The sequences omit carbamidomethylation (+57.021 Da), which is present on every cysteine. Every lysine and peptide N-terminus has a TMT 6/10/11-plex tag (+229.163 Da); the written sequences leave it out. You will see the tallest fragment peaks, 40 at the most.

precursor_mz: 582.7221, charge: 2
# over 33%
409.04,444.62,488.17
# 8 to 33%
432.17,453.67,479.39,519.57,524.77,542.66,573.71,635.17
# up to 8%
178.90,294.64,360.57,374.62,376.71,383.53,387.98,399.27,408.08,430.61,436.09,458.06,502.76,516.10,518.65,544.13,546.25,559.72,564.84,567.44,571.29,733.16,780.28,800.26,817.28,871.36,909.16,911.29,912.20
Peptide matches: {"SDRCS(+79.97)AC": "99%"}
Monoisotopic mass: 1163.4303 Da; Precursor mass error: -0.6 ppm; Matched intensity: 38%; Cleavages seen: 2 of 6; Source protein: Gap junction beta-1 protein (GJB1, P08034); Protein positions: 277-283; Order taken from the database: S1-D2, R3-A6
Fragment assignments: y1 at 178.90, b5-H3PO4(2+) at 409.04, b2 at 432.17, b6-H3PO4(2+) at 444.62, y4-H3PO4 at 479.39, b3-NH3 at 571.29, parent-H2O(2+) at 573.71, y5-H3PO4 at 635.17, y5 at 733.16, b5-H3PO4 at 817.28

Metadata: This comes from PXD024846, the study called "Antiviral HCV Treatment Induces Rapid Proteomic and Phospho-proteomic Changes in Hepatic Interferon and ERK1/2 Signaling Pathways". This sample is of Homo sapiens origin. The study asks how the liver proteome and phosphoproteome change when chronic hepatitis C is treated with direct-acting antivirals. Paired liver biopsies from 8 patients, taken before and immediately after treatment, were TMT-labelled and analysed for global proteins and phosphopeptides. The sample: material: liver biopsy; clinical group: chronic hepatitis C virus infection; treatment: before and after direct-acting antiviral therapy mixed in TMT plex. Spectra from Orbitrap Fusion. The fragment scans are low resolution (about ±0.5 m/z).